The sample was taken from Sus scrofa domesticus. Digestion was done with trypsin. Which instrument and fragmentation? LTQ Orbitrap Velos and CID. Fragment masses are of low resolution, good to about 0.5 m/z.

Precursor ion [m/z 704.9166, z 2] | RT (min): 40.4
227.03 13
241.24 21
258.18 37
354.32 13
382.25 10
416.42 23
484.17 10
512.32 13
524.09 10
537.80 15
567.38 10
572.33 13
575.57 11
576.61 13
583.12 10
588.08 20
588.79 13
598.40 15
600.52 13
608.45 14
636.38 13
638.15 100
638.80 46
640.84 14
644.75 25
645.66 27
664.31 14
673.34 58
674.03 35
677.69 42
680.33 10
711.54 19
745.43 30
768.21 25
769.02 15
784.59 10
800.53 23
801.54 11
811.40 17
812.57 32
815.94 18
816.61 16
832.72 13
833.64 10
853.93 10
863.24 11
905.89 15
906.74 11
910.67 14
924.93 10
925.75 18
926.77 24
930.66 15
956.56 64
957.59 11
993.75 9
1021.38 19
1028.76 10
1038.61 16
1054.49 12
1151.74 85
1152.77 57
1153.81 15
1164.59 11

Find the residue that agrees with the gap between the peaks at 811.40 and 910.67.
A residue mass of 99.07, that of valine (V), matches the observed gap of 99.27.

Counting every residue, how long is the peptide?
12 residues.

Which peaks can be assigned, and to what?
y(5)+ (598.40); y(6)+ (711.54); y(7)+ (812.57); y(8)+ (925.75); y(10)+ (1151.74); y(10)++ (576.61); b(2)+ (258.18); b(4)+ (484.17); b(7)+ (811.40); b(8)+ (910.67); b(9)+ (1038.61); b(2)-NH3+ (241.24); b(6)-H2O+ (680.33); y(10)+ isotope (1152.77)

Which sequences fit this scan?
TRPELTLVQPVR [confident, 99%]

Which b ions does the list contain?
b2, b4, b7, b8 and b9.